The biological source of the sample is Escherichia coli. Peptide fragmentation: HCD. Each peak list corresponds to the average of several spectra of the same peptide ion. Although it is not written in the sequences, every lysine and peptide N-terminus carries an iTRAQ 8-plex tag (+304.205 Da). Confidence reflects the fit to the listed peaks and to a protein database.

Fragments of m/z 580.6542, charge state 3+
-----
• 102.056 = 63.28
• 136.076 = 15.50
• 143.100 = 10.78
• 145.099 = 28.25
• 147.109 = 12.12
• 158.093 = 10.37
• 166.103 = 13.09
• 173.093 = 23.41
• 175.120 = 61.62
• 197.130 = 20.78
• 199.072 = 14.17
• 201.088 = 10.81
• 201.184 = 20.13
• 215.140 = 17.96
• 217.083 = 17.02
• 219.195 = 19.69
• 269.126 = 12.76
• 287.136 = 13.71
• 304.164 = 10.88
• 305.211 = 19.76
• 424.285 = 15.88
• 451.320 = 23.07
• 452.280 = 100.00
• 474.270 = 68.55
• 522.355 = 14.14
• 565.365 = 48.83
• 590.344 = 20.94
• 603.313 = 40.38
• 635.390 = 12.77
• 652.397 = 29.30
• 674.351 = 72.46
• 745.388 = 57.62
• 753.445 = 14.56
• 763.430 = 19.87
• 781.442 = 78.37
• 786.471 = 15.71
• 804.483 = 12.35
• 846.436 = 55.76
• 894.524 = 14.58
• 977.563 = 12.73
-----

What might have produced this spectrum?
FLSELTAAEGLER (0.99)

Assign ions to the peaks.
{"E immonium": 102.06, "internal TA-CO": 145.10, "y1-NH3": 158.09, "internal TA": 173.09, "y1": 175.12, "internal LT-H2O": 197.13, "internal SE-H2O": 199.07, "internal AE": 201.09, "internal LT": 215.14, "internal SE": 217.08, "y2-NH3": 287.14, "y2": 304.16, "whole tag": 305.21, "a1": 424.29, "b1": 452.28, "y4": 474.27, "b2": 565.37, "y5": 603.31, "b3": 652.40, "y6": 674.35, "y7": 745.39, "a4": 753.45, "b4-H2O": 763.43, "b4": 781.44, "y8": 846.44, "b5": 894.52, "b6-H2O": 977.56}

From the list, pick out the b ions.
b1, b2, b3, b4 and b5.

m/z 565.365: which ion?
m/z 565.365 corresponds to b2, i.e. the first 2 residues (FL), charge 1+.